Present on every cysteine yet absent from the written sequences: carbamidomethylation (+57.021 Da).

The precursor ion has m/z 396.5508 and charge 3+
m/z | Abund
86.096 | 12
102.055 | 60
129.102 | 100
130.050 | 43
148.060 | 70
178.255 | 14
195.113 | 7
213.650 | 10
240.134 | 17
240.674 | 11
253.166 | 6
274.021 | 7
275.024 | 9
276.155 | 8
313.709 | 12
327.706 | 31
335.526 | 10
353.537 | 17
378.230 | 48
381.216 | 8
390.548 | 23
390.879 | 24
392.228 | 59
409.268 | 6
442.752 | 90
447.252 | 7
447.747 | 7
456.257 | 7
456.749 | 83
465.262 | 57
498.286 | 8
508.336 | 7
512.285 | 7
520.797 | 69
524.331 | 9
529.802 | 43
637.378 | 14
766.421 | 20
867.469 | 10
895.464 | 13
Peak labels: 456.749 (b7^2), 148.060 (y1), 520.797 (b8^2), 102.055 (immonium E), 392.228 (b6^2), 130.050 (y1-H2O), 327.706 (b5^2), 390.879 (precursor-NH3^3), 390.548 (precursor-H2O^3), 766.421 (b6-NH3), 637.378 (b5-NH3), 895.464 (b7-NH3), 86.096 (immonium L/I), 213.650 (b3^2), 276.155 (y2), 447.747 (b7-H2O^2), 512.285 (b8-NH3^2), 508.336 (b4-NH3), 253.166 (b2-NH3), 409.268 (b3-NH3)
Top candidate: LRRVEEEKE - high, 99%
Formula: C49H86N16O18 | Calculated monoisotopic mass: 1186.6306 Da | Explained intensity: 54% | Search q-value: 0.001 | Protein: A-kinase anchor protein 17A (AKAP17A, Q02040) | Protein positions: 414-422 | Precursor neutral mass: 1186.631 Da

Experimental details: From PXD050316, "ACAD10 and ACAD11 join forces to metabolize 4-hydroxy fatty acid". Taxonomy: Homo sapiens. Experimental condition: material: cell lysate affinity pull-down; extract: anti-HA pull-down. Proteins were subjected to digestion with Glu-C. Fragmentation: HCD; instrument: Orbitrap Fusion Lumos.